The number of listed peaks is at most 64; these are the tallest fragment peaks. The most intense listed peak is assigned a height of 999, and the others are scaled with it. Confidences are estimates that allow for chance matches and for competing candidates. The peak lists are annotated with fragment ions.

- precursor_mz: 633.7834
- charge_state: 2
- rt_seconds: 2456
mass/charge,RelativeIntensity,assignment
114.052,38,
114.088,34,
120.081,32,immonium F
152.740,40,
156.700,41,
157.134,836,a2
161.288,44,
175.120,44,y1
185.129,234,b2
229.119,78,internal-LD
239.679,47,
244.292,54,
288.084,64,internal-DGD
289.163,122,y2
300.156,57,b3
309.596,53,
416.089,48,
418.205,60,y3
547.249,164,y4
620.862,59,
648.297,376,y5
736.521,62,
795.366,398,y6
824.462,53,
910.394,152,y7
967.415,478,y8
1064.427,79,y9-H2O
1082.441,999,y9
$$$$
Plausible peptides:
#1 ALDGDFTEENR (confidence 0.99)
Elemental formula: C52H79N15O22
Bond coverage: 9 of 10
Stretches of unproven order: A1-L2

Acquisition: The sample was digested using trypsin. These spectra were measured on Orbitrap Fusion Lumos.